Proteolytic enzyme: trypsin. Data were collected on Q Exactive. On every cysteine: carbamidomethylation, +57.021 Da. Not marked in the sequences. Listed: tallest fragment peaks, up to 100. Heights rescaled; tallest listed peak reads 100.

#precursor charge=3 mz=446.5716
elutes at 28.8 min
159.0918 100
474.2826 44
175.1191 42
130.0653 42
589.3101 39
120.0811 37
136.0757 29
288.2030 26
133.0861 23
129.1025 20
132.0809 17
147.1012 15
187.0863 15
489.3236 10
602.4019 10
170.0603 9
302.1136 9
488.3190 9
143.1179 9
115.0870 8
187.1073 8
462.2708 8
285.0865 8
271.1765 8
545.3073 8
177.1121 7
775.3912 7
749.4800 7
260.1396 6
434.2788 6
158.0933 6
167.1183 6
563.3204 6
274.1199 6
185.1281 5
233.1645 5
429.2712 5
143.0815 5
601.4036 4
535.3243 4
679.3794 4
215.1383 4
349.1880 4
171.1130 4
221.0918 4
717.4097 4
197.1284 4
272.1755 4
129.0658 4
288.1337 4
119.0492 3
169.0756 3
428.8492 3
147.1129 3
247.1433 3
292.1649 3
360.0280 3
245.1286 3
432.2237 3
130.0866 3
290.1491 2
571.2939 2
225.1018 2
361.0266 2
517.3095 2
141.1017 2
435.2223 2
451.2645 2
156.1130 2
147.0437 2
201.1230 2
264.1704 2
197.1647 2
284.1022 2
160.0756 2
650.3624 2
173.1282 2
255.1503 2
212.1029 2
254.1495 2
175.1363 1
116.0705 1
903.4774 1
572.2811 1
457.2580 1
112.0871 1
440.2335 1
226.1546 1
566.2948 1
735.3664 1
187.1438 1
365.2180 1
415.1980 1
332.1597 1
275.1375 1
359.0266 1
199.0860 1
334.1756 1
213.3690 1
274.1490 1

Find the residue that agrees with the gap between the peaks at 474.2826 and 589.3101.
The spacing comes out at 115.0275. That corresponds to asparagine (N) with deamidation, residue mass 115.0269.

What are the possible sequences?
1) KYGLTWN(deam)WLR, very high, 99%

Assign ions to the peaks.
159.0918: W immonium, 474.2826: y3, 175.1191: y1, 589.3101: y4, 136.0757: Y immonium, 288.2030: y2, 302.1136: internal-WN(deam), 143.1179: internal-GL-CO, 462.2708: b4, 271.1765: y2-NH3, 545.3073: b5-H2O, 775.3912: y5, 260.1396: internal-TW-CO, 434.2788: a4, 158.0933: y1-NH3, 563.3204: b5, 274.1199: internal-WN(deam)-CO, 535.3243: a5, 215.1383: internal-LT, 349.1880: b3, 171.1130: internal-GL, 221.0918: internal-YG, 197.1284: internal-LT-H2O, 288.1337: internal-TW, 292.1649: b2, 435.2223: internal-YGLT, 264.1704: a2, 572.2811: y4-NH3, 457.2580: y3-NH3, 112.0871: R-NH3 immonium, 187.1438: internal-LT-CO, 415.1980: internal-N(deam)WL, 332.1597: b3-NH3, 275.1375: b2-NH3, 334.1756: internal-YGL

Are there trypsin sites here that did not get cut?
Yes, 1; the enzyme did not cut after K1.

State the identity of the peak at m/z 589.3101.
mz=589.3101; ion=y4; description=the last 4 residues (NWLR), charge 1+

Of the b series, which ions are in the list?
b2, b3, b4 and b5.